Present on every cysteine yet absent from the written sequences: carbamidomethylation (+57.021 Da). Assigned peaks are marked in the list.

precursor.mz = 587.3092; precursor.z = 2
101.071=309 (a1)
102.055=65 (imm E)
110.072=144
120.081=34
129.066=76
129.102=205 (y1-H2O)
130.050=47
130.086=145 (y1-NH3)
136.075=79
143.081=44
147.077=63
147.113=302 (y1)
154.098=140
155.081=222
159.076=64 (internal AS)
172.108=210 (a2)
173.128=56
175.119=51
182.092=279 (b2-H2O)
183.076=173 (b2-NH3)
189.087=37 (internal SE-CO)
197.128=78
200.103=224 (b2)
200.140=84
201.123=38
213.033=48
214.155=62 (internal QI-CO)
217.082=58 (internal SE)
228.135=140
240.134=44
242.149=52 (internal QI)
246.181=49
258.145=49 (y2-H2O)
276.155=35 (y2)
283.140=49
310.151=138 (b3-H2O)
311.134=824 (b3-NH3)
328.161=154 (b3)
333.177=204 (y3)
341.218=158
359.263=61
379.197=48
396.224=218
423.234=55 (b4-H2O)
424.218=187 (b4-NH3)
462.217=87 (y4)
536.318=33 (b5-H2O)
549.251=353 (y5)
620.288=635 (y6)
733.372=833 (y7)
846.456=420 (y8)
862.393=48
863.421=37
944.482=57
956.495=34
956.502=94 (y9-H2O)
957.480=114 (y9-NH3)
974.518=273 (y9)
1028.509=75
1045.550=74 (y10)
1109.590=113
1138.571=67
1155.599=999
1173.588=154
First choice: QAQILASEGEK
Confidence in the match: 0.99
Precursor error: +0.1 ppm | Share of listed intensity explained: 65% | Protein: Stomatin-like protein 2, mitochondrial (stoml2, Q7SY50) | Location: 228-238

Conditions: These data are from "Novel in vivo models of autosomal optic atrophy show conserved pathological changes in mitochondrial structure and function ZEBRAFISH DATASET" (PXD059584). The sample comes from Danio rerio. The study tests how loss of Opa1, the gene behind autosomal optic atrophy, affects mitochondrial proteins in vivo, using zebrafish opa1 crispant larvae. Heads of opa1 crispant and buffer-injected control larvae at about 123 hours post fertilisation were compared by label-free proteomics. Recorded for this sample: material: larval heads. The enzyme used for digestion was trypsin. Data were collected on Q Exactive. Charge deconvolution was applied to those fragments whose charge was readable.